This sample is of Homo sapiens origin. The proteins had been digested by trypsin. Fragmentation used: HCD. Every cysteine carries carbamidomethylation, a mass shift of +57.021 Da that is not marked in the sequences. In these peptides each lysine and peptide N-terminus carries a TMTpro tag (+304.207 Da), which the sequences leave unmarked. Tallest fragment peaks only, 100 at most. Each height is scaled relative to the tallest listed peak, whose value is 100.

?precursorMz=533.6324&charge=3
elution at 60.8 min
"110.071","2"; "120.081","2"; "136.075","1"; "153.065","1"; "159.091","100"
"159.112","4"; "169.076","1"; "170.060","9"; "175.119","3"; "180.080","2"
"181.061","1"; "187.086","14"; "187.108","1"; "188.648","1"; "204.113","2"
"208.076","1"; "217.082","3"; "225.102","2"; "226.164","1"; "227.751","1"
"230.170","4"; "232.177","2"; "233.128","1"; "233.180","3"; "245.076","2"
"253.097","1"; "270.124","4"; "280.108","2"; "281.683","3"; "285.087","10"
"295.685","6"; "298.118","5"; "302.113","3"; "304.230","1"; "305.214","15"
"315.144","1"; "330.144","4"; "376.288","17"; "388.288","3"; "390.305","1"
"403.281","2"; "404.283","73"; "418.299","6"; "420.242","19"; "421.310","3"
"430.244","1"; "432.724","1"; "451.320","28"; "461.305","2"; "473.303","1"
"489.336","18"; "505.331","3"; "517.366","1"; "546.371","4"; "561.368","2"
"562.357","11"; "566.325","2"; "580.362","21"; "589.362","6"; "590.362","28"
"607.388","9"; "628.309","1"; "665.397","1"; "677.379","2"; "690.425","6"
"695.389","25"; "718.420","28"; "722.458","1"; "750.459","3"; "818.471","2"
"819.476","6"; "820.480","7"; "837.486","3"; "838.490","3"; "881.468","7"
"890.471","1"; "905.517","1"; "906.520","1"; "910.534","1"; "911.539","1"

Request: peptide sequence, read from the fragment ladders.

Since the precursor at m/z 533.6324 has charge 3+, its neutral mass is 1597.875 Da.

y ions, from the C-terminus, starting at water plus a proton (19.018):
y1 451.320: +432.302 = K(+304.21)
y2 580.362: +129.042 = E
y3 695.389: +115.027 = D
y4 881.468: +186.079 = W
Last y ion to MH+: 717.41 = an unassigned stretch

From the N-terminus, the b series, with one proton (1.007) as its origin:
b1 404.283: +403.276 = V with the terminal +304.21
b2 590.362: +186.079 = W
b3 718.420: +128.058 = Q

The peptide assignment is VWQWDEK, for which the calculated mass is 1597.875 Da.

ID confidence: 98%
Peak labels:
m/z 159.09: imm W
m/z 217.08: internal DE-CO
m/z 226.16: y1 2+
m/z 245.08: internal DE
m/z 281.68: y2-H2O 2+
m/z 302.11: internal WD
m/z 305.21: cleaved tag
m/z 315.14: internal WQ
m/z 376.29: a1
m/z 404.28: b1
m/z 432.72: y4-NH3 2+
m/z 451.32: y1
m/z 580.36: y2
m/z 590.36: b2
m/z 677.38: y3-H2O
m/z 690.43: a3
m/z 695.39: y3
m/z 718.42: b3
m/z 881.47: y4